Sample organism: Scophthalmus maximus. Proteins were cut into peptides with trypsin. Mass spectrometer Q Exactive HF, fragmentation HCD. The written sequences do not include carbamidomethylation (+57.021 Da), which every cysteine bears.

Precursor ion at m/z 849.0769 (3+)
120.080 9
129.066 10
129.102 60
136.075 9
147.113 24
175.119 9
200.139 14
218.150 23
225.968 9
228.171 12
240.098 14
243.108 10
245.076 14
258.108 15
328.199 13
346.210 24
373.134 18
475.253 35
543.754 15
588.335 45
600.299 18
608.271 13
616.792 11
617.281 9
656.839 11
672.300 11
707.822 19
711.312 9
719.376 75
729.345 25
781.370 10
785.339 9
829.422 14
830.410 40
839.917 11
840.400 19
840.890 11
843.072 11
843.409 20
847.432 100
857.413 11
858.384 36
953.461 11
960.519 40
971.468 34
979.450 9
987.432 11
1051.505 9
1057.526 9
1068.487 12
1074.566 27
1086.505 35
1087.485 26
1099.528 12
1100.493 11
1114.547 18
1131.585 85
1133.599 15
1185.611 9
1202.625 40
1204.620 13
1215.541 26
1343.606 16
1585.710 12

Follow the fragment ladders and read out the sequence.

The precursor at m/z 849.0769 with charge 3+ has a neutral mass of 2544.209 Da.

Beginning at water plus a proton (19.018), read the y ions from the C-terminus:
y1 147.113: +128.095 = K
y2 218.150: +71.037 = A
y3 346.210: +128.060 = Q
y4 475.253: +129.043 = E
y5 588.335: +113.082 = L/I
y6 719.376: +131.041 = M
y7 847.432: +128.056 = Q
y8 960.519: +113.087 = L/I
y9 1074.566: +114.047 = N
y10 1131.585: +57.019 = G
y11 1202.625: +71.040 = A
MH+ - last y ion: 1342.59 = an unassigned stretch

b series read N-terminus first; origin at a proton (1.007):
b2 228.171: +227.164 = perhaps K + V (order unknown)
b? 600.299: +372.128 = an unassigned stretch
b? 729.345: +129.046 = E
b? 858.384: +129.039 = E
b? 971.468: +113.084 = L/I
b? 1086.505: +115.037 = D
b? 1215.541: +129.036 = E
b? 1343.606: +128.065 = Q
b? 1585.710: +242.104 = perhaps N + Q (order unknown)

Result: [227.164 Da][372.128 Da]EELDEQAGNLQMLEQAK, incomplete where a mass is shown. Read L as L or I.

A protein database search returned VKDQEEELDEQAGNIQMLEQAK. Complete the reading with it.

227.164 = VK (calculated 227.163)
372.128 = DQE (calculated 372.128)
Total: 2544.201 Da calculated, 2544.209 Da from the precursor.

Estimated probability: 0.99
Explained peaks:
- y1, 147.113
- y2, 218.150
- y3, 346.210
- y4, 475.253
- y5, 588.335
- y6, 719.376
- y7, 847.432
- y8, 960.519
- y9, 1074.566
- y10, 1131.585
- y11, 1202.625
- b2, 228.171
- b5, 600.299
- b6, 729.345
- b7, 858.384
- b8, 971.468
- b9, 1086.505
- b9++, 543.754
- b10, 1215.541
- b10++, 608.271
- b11, 1343.606
- b11++, 672.300
- b12++, 707.822
- b14, 1585.710
- b17++, 979.450
- b19++, 1100.493
- y1-H2O, 129.102
- y2-H2O, 200.139
- y3-H2O, 328.199
- y7-H2O, 829.422
- y7-NH3, 830.410
- y9-NH3, 1057.526
- y10-NH3, 1114.547
- y11-NH3, 1185.611
- y12-H2O++, 656.839
- b8-H2O, 953.461
- b9-H2O, 1068.487
- b15-H2O++, 840.890
- prec-H2O+++, 843.072
- prec-NH3+++, 843.409
- AG internal, 129.066
- QE-H2O internal, 240.098
- AGN internal, 243.108
- DE internal, 245.076
- QE internal, 258.108
- DQE internal, 373.134